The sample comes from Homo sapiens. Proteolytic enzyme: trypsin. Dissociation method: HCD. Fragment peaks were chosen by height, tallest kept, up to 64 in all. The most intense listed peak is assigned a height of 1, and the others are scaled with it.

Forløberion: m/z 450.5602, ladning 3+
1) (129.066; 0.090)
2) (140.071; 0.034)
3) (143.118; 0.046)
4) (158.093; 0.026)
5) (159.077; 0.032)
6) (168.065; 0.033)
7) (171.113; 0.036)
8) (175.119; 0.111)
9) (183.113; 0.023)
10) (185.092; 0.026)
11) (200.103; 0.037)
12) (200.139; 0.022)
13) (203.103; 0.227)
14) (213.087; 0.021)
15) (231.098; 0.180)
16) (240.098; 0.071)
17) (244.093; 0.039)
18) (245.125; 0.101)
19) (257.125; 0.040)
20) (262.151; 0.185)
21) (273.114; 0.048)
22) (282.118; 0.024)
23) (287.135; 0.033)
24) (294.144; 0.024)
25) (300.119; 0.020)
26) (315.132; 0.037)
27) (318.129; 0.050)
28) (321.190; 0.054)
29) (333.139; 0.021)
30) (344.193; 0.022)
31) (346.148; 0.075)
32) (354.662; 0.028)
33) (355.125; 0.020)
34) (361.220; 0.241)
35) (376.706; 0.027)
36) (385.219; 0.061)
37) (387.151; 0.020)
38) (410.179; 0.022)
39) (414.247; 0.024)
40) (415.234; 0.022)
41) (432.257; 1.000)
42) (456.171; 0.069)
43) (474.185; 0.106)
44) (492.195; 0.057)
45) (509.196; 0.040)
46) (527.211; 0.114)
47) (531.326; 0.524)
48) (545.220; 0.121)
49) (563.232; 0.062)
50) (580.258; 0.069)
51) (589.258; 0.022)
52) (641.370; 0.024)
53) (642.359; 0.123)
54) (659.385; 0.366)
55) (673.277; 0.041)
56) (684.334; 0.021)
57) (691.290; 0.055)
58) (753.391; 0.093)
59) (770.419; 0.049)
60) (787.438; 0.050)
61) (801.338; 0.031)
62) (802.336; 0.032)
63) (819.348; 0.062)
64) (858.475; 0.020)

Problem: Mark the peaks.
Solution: 175.119 y1; 262.151 y2; 361.220 y3; 432.257 y4; 531.326 y5; 659.385 y6; 787.438 y7; 858.475 y8; 231.098 b2; 318.129 b3; 492.195 b5; 563.232 b6; 691.290 b7; 819.348 b8; 158.093 y1-NH3; 245.125 y2-NH3; 344.193 y3-NH3; 414.247 y4-H2O; 415.234 y4-NH3; 641.370 y6-H2O; 642.359 y6-NH3; 321.190 y6-H2O 2+; 770.419 y7-NH3; 385.219 y7-H2O 2+; 213.087 b2-H2O; 300.119 b3-H2O; 387.151 b4-H2O; 474.185 b5-H2O; 545.220 b6-H2O; 673.277 b7-H2O; 801.338 b8-H2O; 203.103 a2; 143.118 int. VA-CO; 159.077 int. SA; 171.113 int. VA; 200.103 int. AQ; 257.125 int. QQ; 287.135 int. SAQ; 333.139 int. SSSA

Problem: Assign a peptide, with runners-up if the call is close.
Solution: TESSSAQQVAVSR [0.99]

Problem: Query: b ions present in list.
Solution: b2, b3, b5, b6, b7 and b8.

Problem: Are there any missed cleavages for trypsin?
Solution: No site was missed.

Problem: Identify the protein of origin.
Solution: Bromodomain-containing protein 2 (BRD2, P25440), residues 761 to 773.

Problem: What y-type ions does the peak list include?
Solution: y1, y2, y3, y4, y5, y6, y7 and y8.